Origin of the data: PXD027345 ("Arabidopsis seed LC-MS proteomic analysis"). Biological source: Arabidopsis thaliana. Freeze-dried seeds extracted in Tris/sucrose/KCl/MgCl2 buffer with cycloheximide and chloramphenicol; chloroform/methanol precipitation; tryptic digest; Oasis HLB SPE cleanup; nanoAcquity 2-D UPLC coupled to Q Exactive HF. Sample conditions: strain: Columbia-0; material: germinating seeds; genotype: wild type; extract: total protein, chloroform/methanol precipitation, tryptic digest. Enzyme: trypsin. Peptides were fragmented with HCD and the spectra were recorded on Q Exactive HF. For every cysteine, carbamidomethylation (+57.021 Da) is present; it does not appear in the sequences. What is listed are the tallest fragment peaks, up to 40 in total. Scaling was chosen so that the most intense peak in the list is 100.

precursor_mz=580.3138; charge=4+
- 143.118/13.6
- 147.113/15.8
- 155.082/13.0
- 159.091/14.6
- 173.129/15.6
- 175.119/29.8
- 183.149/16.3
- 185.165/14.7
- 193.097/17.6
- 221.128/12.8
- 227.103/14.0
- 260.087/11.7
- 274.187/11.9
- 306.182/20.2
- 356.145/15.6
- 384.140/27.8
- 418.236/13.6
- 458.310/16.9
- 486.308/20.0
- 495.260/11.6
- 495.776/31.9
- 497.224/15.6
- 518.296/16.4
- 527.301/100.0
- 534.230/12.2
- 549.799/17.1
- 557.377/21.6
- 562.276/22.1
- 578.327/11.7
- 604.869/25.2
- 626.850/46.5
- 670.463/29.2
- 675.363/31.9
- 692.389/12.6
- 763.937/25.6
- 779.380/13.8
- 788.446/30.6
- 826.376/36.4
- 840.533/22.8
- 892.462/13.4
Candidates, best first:
1. GVLHWVAESSPGEEPIKVEVR | fairly confident, 90%
Modified residues: none | Calculated mass: 2317.2066 Da | Precursor mass error: +8.4 ppm | Share of listed intensity explained: 24% | Bonds covered: 7 of 20 | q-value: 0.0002 | Observed mass: 2317.226 Da
Labelled peaks: 175.119 -> y1 | 274.187 -> y2 | 840.533 -> y7 | 578.327 -> y10++ | 626.850 -> y11++ | 418.236 -> y11+++ | 692.389 -> b6 | 892.462 -> b8 | 779.380 -> b15-H2O++ | 356.145 -> int(EEP) | 159.091 -> immonium W